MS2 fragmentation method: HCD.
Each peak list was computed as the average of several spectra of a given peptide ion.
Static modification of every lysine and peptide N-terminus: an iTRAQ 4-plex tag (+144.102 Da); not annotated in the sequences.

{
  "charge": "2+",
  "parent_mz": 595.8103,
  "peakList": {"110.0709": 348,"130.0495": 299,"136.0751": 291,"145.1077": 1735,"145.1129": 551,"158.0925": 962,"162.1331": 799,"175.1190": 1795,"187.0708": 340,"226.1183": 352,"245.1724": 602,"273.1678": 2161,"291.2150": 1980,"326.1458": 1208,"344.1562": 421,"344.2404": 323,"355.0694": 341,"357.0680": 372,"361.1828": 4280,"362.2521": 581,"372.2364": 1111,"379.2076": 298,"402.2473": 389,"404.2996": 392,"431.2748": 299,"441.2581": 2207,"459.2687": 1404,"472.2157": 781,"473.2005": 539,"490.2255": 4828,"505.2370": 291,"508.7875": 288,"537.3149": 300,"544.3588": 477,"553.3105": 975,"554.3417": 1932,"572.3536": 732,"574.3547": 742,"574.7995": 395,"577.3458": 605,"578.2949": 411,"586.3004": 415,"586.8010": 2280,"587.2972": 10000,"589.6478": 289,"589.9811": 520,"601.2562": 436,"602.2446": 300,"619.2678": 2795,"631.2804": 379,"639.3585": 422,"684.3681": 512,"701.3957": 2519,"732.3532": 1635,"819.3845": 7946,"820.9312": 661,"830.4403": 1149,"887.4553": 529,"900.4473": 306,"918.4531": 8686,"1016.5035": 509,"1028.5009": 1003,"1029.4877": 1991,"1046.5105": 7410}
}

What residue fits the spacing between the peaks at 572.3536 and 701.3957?
For a gap of 129.0421, the match is glutamate (E), with residue mass 129.0426.

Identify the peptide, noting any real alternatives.
QVSIEEGER
Confidence in the match: firm, 99%
Other candidates: nothing close

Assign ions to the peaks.
cleaved tag = 145.1077, y1-NH3 = 158.0925, y1 = 175.1190, int EG = 187.0708, a1 = 245.1724, b1 = 273.1678, y3-NH3 = 344.1562, a2 = 344.2404, y3 = 361.1828, b2 = 372.2364, a3 = 431.2748, b3-H2O = 441.2581, b3 = 459.2687, y4-H2O = 472.2157, y4-NH3 = 473.2005, y4 = 490.2255, a4 = 544.3588, b4-H2O = 554.3417, b4 = 572.3536, precursor-H2O²⁺ = 586.8010, precursor-NH3²⁺ = 587.2972, y5-H2O = 601.2562, y5-NH3 = 602.2446, y5 = 619.2678, b5-NH3 = 684.3681, b5 = 701.3957, y6 = 732.3532, y7 = 819.3845, b6 = 830.4403, b7 = 887.4553, y8-H2O = 900.4473, y8 = 918.4531, b8 = 1016.5035

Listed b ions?
b1, b2, b3, b4, b5, b6, b7 and b8.

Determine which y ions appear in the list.
y1, y3, y4, y5, y6, y7 and y8.

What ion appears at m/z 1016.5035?
m/z 1016.5035: b8, the first 8 residues (QVSIEEGE), charge 1+.